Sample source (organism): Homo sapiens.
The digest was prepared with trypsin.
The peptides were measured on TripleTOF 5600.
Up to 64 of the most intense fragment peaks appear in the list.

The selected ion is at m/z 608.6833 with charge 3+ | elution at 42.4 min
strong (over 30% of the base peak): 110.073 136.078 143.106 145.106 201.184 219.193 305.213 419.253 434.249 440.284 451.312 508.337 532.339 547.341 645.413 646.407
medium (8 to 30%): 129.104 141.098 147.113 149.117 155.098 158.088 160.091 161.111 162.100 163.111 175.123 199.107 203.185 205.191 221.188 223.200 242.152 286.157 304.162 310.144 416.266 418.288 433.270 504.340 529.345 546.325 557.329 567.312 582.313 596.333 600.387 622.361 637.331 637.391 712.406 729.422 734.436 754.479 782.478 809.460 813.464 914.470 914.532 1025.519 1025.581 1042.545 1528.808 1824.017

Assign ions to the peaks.
| m/z | ion |
|---|---|
| 416.266 | y3 |
| 529.345 | y4 |
| 600.387 | y5 |
| 729.422 | y6 |
| 1042.545 | y9 |
| 419.253 | b1 |
| 532.339 | b2 |
| 645.413 | b3 |
| 782.478 | b4 |
| 712.406 | y6-NH3 |
| 1025.519 | y9-NH3 |
| 504.340 | a2 |
| 754.479 | a4 |
| 110.073 | imm. H |
| 305.213 | tag ion |

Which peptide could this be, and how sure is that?
[iTRAQ8plex]-NILHQGQEAILQR, probability 99%

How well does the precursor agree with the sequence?
Calculated m/z 608.6846 implies an error of -2.2 ppm.

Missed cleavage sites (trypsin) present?
None were missed.

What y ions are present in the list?
y3, y4, y5, y6 and y9.

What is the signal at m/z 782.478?
Ion: b4. m/z: 782.478. Corresponds to the first 4 residues (NILH), charge 1+.